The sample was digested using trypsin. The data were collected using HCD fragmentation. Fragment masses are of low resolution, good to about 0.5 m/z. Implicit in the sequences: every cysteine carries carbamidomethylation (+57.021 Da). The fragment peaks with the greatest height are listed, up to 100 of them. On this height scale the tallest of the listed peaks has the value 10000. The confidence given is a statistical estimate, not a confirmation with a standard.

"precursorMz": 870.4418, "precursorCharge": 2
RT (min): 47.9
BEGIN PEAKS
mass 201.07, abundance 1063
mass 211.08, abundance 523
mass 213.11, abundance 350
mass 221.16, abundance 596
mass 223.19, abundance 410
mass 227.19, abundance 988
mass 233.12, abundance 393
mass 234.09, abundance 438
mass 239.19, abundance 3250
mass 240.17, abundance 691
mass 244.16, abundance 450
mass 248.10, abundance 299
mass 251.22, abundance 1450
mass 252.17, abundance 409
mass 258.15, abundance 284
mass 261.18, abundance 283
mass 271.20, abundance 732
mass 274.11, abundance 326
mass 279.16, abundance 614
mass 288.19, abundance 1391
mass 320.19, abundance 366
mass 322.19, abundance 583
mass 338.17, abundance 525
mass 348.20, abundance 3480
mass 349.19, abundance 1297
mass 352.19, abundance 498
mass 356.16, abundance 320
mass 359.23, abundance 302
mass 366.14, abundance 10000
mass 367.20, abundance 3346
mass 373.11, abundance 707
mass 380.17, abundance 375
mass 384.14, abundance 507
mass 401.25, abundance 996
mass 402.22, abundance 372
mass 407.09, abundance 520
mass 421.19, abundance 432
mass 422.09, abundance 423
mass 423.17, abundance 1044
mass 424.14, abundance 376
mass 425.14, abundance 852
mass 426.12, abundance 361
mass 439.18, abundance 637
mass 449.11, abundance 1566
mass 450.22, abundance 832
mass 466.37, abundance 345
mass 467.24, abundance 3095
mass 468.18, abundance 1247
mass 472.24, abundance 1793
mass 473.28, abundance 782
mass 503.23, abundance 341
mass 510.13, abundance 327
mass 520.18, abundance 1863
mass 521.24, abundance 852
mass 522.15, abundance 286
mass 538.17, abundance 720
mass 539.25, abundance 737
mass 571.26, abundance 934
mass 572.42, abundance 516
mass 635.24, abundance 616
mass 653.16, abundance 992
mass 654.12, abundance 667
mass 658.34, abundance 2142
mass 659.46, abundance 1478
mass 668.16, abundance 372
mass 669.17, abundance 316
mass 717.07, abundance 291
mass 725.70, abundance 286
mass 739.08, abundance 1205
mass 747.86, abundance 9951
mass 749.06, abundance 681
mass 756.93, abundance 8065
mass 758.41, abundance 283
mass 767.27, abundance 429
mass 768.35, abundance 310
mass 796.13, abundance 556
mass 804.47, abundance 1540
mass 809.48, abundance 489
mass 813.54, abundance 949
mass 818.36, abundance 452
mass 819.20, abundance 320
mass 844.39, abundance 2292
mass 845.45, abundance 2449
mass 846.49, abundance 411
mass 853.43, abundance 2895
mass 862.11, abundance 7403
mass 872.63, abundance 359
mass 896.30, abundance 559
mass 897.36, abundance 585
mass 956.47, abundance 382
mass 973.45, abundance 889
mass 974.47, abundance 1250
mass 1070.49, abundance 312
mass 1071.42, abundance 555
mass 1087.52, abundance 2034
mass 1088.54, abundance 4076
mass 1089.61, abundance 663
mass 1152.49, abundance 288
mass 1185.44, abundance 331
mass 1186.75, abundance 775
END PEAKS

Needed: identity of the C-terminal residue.
Arginine, R.

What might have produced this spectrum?
1) DLHTADNEWSVALLR (almost certain)

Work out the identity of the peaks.
288.19 = y2, 401.25 = y3, 472.24 = y4, 571.26 = y5, 658.34 = y6, 844.39 = y7, 423.17 = y7^2+, 973.45 = y8, 1087.52 = y9, 366.14 = b3, 467.24 = b4, 538.17 = b5, 653.16 = b6, 767.27 = b7, 896.30 = b8, 271.20 = y2-NH3, 956.47 = y8-NH3, 1070.49 = y9-NH3, 211.08 = b2-H2O, 348.20 = b3-H2O, 449.11 = b4-H2O, 520.18 = b5-H2O, 635.24 = b6-H2O, 1152.49 = b10-NH3, 201.07 = a2, 338.17 = a3, 439.18 = a4, 510.13 = a5, 367.20 = b3 isotope, 402.22 = y3 isotope, 468.18 = b4 isotope, 473.28 = y4 isotope, 521.24 = b5-H2O isotope

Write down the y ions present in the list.
y2, y3, y4, y5, y6, y7, y8 and y9.

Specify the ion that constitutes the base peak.
The annotation at m/z 366.14 is b3, which stands for the first 3 residues (DLH), charge 1+.